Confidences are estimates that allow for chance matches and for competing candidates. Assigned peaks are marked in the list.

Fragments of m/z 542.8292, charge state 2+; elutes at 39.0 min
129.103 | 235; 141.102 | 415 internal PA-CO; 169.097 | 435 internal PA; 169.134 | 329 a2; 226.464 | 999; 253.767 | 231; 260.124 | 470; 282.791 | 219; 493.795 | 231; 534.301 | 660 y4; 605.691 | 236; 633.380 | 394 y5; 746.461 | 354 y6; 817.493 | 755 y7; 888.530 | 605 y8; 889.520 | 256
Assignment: VPAALVPYVR - 99%
Mods: none
Formula: C52H85N13O12
Calculated monoisotopic mass: 1083.6441 Da
Backbone bonds with an ion: 5 of 9
Residues the ladder does not order: V1-P2, P7-R10

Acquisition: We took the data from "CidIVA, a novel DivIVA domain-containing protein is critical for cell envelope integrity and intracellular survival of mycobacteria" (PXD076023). Conditions of this sample: organism: Mycobacterium smegmatis; material: cell lysate immunoprecipitate; treatment: anti-FLAG pull-down; time: 12 h growth. Enzyme: trypsin. How were the spectra acquired? On orbitrap, using HCD.